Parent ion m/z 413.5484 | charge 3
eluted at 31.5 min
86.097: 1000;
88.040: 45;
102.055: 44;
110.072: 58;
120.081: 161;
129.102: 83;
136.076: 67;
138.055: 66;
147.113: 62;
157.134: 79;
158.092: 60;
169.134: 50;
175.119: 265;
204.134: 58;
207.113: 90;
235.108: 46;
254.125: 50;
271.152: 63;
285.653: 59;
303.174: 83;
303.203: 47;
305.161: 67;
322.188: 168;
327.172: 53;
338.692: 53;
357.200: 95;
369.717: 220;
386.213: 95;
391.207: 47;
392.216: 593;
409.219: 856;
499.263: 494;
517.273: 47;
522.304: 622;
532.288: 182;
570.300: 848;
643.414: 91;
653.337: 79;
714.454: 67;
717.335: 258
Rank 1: NRLDAM[+15.9949]ISFR (0.99)
Modifications: oxidation on M6; Chemical formula: C52H87N17O16S; Error: -0.3 ppm; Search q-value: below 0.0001; Neutral mass: 1237.623 Da
Peak annotations:
  86.097 Imm-L/I
  409.219 y3
  570.300 b5
  522.304 y4
  392.216 precursor-CH4SO+++
  499.263 b4
  175.119 y1
  717.335 b6
  322.188 y2
  120.081 Imm-F
  207.113 internal SF-CO
  653.337 b6-CH4SO
  305.161 y2-NH3
  271.152 b2
  158.092 y1-NH3
  285.653 b5++
  254.125 b2-NH3
  391.207 y3-H2O
  235.108 internal SF
  88.040 Imm-D

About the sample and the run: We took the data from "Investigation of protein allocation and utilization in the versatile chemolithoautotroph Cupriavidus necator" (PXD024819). Organism of origin: Cupriavidus necator H16. Conditions of this sample: strain: H16 (DSM 428); genome: GCA_000009285.2; material: whole cells; setting: chemostat steady state; medium: minimal medium, ammonium limitation (fructose carbon source); dilution rate: 0.25 per hour. Peptides were generated by digestion with trypsin. MS instrument: Q Exactive HF | fragmentation: HCD.